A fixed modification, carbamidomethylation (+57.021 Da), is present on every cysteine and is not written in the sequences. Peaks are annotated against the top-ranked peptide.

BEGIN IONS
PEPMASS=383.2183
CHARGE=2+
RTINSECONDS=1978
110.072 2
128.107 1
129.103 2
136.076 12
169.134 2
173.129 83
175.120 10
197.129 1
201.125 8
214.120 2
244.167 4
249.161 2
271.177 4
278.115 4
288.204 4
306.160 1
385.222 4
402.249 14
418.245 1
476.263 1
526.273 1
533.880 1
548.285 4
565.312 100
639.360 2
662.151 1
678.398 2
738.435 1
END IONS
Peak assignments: 175.120 = y1+ +R | 288.204 = y2+ +L | 402.249 = y3+ +N | 565.312 = y4+ +Y | 678.398 = y5+ +L | 201.125 = b2+ +SL | 271.177 = y2-NH3+ | 385.222 = y3-NH3+ | 548.285 = y4-NH3+ | 173.129 = a2+ | 278.115 = YN internal | 136.076 = immonium Y
Possible sequences:
1. SLYNLR: high, 98%
Chemical formula: C34H56N10O10
Theoretical neutral mass: 764.4181 Da
Intensity explained: 91%
Bond coverage: 5 of 5
Stretches of unproven order: none

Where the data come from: The sample under study is from Homo sapiens. Digestion: trypsin. The technique used to fragment the peptides was HCD.